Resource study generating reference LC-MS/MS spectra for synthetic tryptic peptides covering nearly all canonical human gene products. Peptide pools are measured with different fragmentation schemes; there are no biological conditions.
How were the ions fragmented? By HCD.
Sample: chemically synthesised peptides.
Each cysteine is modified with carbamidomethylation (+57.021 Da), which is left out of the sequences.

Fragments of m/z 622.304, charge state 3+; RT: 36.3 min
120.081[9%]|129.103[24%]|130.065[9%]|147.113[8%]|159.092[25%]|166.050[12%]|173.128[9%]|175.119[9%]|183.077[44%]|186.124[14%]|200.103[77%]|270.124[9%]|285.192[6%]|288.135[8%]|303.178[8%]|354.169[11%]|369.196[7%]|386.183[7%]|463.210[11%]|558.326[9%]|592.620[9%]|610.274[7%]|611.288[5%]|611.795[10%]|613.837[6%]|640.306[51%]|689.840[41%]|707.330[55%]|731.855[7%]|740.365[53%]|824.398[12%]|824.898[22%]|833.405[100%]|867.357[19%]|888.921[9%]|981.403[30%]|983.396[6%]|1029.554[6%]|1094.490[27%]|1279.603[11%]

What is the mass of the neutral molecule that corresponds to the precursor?
A neutral mass of 1863.890 Da follows from (m/z − 1.00728) × 3.

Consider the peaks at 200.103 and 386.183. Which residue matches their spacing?
Spacing 186.080 -> tryptophan (W), residue mass 186.079.

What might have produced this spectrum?
* AQWTVGKLNCPFCGAR	confident, 99%

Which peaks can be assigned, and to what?
120.081 = Imm-F, 159.092 = Imm-W, 175.119 = y1, 183.077 = b2-NH3, 186.124 = int(GK), 200.103 = b2, 270.124 = int(WT-H2O), 285.192 = int(VGK), 288.135 = int(WT), 303.178 = y3, 354.169 = y6 2+, 386.183 = b3, 463.210 = y4, 610.274 = y5, 611.795 = y10 2+, 640.306 = y11 2+, 689.840 = y12 2+, 707.330 = y6, 731.855 = y13-NH3 2+, 740.365 = y13 2+, 824.398 = y14-H2O 2+, 824.898 = y14-NH3 2+, 833.405 = y14 2+, 867.357 = y7, 888.921 = y15-NH3 2+, 981.403 = y8, 1094.490 = y9, 1279.603 = y11

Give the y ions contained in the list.
y1, y3, y4, y5, y6, y7, y8, y9, y10, y11, y12, y13 and y14.

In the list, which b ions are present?
b2 and b3.